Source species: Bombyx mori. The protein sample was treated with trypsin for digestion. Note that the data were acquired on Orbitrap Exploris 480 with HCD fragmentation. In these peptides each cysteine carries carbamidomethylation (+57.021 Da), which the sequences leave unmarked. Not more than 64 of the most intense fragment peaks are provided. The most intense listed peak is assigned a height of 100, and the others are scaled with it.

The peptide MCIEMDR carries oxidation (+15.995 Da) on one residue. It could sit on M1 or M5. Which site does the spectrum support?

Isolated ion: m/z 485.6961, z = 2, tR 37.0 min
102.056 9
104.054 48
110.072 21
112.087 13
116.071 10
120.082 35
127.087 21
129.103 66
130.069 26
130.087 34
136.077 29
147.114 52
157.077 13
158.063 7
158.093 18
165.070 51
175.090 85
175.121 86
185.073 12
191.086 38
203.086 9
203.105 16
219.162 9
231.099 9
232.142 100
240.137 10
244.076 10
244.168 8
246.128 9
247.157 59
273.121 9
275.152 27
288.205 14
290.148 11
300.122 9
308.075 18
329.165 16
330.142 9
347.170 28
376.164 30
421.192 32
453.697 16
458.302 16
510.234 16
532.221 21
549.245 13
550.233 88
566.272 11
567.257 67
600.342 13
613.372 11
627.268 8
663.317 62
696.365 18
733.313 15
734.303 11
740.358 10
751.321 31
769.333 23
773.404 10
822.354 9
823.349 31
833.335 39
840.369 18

Compatible with y3 at 421.192, y4 at 550.233 and y5 at 663.317: M1. Not compatible: M5. The site is M1, and the peptide is written M(ox)CIEMDR.

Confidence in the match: 99%
Annotation:
- 102.056: imm. E
- 104.054: imm. M
- 112.087: imm. R-NH3
- 158.093: y1-NH3
- 175.121: y1
- 244.076: b2-CH4SO
- 273.121: y2-NH3
- 290.148: y2
- 308.075: b2
- 421.192: y3
- 453.697: precursor-CH4SO^2+
- 532.221: y4-H2O
- 550.233: y4
- 663.317: y5
- 823.349: y6